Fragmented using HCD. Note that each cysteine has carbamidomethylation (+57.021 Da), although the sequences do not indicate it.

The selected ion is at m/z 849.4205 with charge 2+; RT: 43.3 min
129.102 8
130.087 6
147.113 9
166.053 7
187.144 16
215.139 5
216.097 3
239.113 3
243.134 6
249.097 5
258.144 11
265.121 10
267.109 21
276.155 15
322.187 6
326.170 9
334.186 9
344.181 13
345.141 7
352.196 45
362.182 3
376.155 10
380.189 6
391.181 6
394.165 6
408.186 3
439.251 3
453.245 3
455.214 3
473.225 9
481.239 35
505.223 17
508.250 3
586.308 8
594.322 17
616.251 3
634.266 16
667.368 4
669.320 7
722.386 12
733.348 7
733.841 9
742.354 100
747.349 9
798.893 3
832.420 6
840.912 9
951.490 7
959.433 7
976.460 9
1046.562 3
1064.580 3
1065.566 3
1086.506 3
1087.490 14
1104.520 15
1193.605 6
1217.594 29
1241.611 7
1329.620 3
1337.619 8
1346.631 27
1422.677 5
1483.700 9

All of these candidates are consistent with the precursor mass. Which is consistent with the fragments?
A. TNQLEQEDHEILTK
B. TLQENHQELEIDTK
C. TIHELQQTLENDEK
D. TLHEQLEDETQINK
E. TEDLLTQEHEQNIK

C; TIHELQQTLENDEK. A count of matched b and y ions gives 5 for A, 5 for B, 22 for C, 11 for D and 2 for E.

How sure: secure, 99%
Annotated peaks: y1-H2O 129.10, y1-NH3 130.09, y1 147.11, a2 187.14, b2 215.14, int HE-CO 239.11, int EL 243.13, int HE-H2O 249.10, y2-H2O 258.14, int HE 267.11, y2 276.16, int TLE-H2O 326.17, b3-H2O 334.19, int TLE 344.18, b3 352.20, int IHE-H2O 362.18, int IHE 380.19, y3 391.18, a4 453.25, b4 481.24, y4 505.22, int HELQ 508.25, b5 594.32, y5-H2O 616.25, y5 634.27, b6 722.39, y12-H2O++ 733.35, y12-NH3++ 733.84, y12++ 742.35, y6 747.35, y13++ 798.89, b7-H2O 832.42, prec-NH3++ 840.91, b8 951.49, y8-NH3 959.43, y8 976.46, b9-H2O 1046.56, b9 1064.58, y9-H2O 1086.51, y9-NH3 1087.49, y9 1104.52, b10 1193.61, y10 1217.59, y11-NH3 1329.62, y11 1346.63, b12 1422.68, y12 1483.70